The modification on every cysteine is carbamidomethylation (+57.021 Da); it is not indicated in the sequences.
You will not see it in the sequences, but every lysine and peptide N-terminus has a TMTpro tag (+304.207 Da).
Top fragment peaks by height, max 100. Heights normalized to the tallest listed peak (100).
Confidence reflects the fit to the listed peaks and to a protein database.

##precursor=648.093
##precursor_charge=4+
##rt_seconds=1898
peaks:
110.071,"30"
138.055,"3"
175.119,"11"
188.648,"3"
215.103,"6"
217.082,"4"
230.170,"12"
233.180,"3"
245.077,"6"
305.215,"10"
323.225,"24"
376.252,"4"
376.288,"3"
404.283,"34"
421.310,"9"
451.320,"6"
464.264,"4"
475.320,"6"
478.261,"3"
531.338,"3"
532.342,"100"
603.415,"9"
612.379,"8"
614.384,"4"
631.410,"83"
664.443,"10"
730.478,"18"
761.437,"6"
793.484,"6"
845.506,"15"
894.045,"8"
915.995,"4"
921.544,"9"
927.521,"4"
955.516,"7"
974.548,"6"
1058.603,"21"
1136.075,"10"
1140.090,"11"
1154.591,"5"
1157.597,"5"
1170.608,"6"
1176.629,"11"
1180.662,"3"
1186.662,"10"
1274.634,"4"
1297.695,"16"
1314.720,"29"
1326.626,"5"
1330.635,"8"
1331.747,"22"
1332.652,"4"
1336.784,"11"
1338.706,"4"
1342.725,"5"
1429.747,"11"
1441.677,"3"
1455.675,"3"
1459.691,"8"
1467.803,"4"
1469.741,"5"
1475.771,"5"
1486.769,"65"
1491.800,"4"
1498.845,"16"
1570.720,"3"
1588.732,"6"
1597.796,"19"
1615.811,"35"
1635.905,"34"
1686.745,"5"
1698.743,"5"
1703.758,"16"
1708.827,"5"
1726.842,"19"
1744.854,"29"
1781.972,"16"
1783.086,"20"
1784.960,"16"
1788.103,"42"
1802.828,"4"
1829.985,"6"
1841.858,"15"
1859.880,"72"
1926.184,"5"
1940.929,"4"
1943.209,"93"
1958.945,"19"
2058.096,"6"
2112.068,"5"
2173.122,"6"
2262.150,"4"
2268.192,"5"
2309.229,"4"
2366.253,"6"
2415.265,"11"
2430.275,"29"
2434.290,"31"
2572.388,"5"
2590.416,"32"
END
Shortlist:
* VQVVDEEGDQQHQEGKR, near certain
Modifications: only the fixed ones | Theoretical neutral mass: 2588.3440 Da | Intensity explained: 51% | Protein match: Sp3 transcription factor (Sp3, A0A8I6A0B6) | Species: Rattus norvegicus | Measured neutral mass: 2588.343 Da | Residues the ladder does not order: G15-K16
Identified fragments:
110.071	H immonium
175.119	y1
215.103	int VD
217.082	int DE-28
245.077	int DE
305.215	tag ion
376.288	a1
404.283	b1
532.342	b2
603.415	a3
614.384	b3-17
631.410	b3
664.443	y3
730.478	b4
793.484	y4
845.506	b5
921.544	y5
974.548	b6
1058.603	y6
1186.662	y7
1297.695	y8-17
1314.720	y8
1429.747	y9
1469.741	y10-17
1486.769	y10
1597.796	y11-18
1615.811	y11
1726.842	y12-18
1744.854	y12
1841.858	y13-18
1859.880	y13
1940.929	y14-18
1958.945	y14

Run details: The material is from Rattus norvegicus. Sample conditions: material: hippocampus; time: young adult (8 weeks old at start); tmt mix: ethanol gavage and water gavage rats; fraction: 14. Protease used: trypsin. Instrument for these spectra: Q Exactive HF.